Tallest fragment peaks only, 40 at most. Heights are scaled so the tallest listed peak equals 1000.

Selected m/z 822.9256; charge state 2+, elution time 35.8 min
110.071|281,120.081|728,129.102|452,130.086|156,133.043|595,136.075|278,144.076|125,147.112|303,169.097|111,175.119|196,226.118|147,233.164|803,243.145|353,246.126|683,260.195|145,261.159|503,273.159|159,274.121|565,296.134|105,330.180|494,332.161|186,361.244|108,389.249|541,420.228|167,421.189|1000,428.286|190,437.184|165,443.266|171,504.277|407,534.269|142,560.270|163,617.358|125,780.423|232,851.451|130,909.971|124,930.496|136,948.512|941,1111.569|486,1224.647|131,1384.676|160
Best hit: FIC[Carbamidomethyl]IYPAYLN[Deamidated]NKK
Match probability: 0.98
Modified residues: carbamidomethylation on C3 and deamidation on N10
Molecular formula: C78H117N17O20S
Calculated mass: 1643.8382 Da
Bonds covered: 10 of 12
Taxon: Homo sapiens
Neutral mass: 1643.837 Da
Stretches of unproven order: F1-I2, N11-K12
Fragment annotation:
147.112 y1
389.249 y3
504.277 y4
617.358 y5
780.423 y6
851.451 y7
948.512 y8
1111.569 y9
1224.647 y10
1384.676 y11
261.159 b2
421.189 b3
534.269 b4
129.102 y1-H2O
130.086 y1-NH3
233.164 a2
169.097 PA internal
243.145 NK internal
246.126 IC[Carbamidomethyl]-CO internal
274.121 IC[Carbamidomethyl] internal
332.161 YPA internal
437.184 C[Carbamidomethyl]IY internal
560.270 PAYLN[Deamidated] internal
120.081 imm. F
133.043 imm. C(cam)
136.075 imm. Y

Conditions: Sample origin: Homo sapiens. Tandem mass spectra were obtained by HCD.